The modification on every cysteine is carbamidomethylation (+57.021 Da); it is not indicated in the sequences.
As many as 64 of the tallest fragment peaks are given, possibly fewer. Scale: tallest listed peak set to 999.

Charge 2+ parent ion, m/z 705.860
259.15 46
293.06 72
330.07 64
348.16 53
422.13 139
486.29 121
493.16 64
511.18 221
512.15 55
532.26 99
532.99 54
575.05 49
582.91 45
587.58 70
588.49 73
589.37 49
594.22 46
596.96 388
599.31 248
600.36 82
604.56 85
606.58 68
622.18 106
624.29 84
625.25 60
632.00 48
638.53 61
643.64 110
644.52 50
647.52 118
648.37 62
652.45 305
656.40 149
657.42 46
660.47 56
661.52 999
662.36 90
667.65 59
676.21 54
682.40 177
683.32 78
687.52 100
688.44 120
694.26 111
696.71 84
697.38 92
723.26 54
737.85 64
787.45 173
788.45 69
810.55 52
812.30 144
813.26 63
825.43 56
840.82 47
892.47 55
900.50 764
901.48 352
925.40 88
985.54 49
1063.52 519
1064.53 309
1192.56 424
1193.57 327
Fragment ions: 348.16 = y3 +EEA, 511.18 = y4 +Y, 624.29 = y5 +L, 812.30 = y7 +TS, 925.40 = y8 +L, 486.29 = b4, 599.31 = b5 +L, 787.45 = b7 +TS, 900.50 = b8 +L, 1063.52 = b9 +Y, 532.26 = b9^2, 1192.56 = b10 +E, 596.96 = b10^2, 661.52 = b11^2 +E, 330.07 = y3-H2O, 493.16 = y4-H2O, 682.40 = b6-H2O, 696.71 = precursor-H2O^2, 512.15 = y4 M+1, 600.36 = b5 M+1, 788.45 = b7 M+1, 813.26 = y7 M+1, 901.48 = b8 M+1, 1064.53 = b9 M+1, 1193.57 = b10 M+1
Leading candidate: RTEVLTSLYEEA (99%)
PTMs: none
Elemental formula: C61H99N15O23
Calculated mass: 1409.7038 Da
Bond coverage: 7 of 11
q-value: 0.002
Protein match: Alpha-2-macroglobulin (A2M, Q7SIH1)
Residues: 1200-1211
Observed mass: 1409.705 Da
Cleavage: one end was not made by the enzyme
Stretches of unproven order: R1-V4, T6-S7

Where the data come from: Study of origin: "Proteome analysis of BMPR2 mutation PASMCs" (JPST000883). The biological source of the sample is Mus musculus. Experimental condition: material: pulmonary artery smooth muscle cells; genotype: BMPR2 mutant, PERK conditional knockout; treatment: hypoxia. The proteins had been digested by trypsin. Mass spectrometer used: Orbitrap Fusion ETD. Fragment m/z values are accurate only to about 0.5.